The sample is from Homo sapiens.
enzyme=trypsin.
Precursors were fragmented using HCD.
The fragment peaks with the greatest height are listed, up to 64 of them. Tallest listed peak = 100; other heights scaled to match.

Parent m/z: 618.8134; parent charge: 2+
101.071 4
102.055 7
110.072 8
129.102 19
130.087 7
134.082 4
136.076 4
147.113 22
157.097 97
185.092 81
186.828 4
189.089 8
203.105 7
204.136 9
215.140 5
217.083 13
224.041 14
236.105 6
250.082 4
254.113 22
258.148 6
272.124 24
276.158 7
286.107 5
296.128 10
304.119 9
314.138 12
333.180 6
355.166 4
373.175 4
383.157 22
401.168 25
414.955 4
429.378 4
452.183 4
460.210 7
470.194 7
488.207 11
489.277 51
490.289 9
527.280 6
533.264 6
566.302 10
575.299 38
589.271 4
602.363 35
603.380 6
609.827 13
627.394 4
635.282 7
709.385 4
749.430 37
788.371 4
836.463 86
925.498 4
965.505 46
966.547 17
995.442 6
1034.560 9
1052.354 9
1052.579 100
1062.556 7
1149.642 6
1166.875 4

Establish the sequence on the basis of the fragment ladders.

Precursor at m/z 618.8134 and 2+, hence neutral mass 1235.612 Da.

Start at 19.018 (water plus a proton) and follow the y series from the C-terminus:
y1 147.113: +128.095 = K
y2 276.158: +129.045 = E
y4 489.277: +213.119 = a gap that fits G + R, or N + V (order open)
y5 602.363: +113.086 = L/I
y6 749.430: +147.067 = F
y7 836.463: +87.033 = S
y8 965.505: +129.042 = E
Remainder from the last y ion to MH+: 271.11 = a gap that fits D + R (order open)

The b series goes from the N-terminus, and its starting value is a proton (1.007):
b2 185.092: +184.085 = a gap that fits P + S (order open)
b3 272.124: +87.032 = S
b4 401.168: +129.044 = E

From these steps alone: <gap 184.085>SESFL<gap 213.119>EK. L = Leu or Ile.

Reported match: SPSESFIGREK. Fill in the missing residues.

184.085 = SP (calculated 184.085)
213.119 = GR (calculated 213.123)
Calculated mass 1235.615 Da; observed 1235.612 Da.

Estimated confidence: 0.99
Peak annotations: 157.097 a2; 836.463 y7; 185.092 b2; 489.277 y4; 965.505 y8; 575.299 y10++; 749.430 y6; 602.363 y5; 401.168 b4; 272.124 b3; 254.113 b3-H2O; 147.113 y1; 383.157 b4-H2O; 129.102 y1-H2O; 217.083 int. SE; 189.089 int. SE-CO; 130.087 y1-NH3; 102.055 immonium E; 276.158 y2; 258.148 y2-H2O; 373.175 a4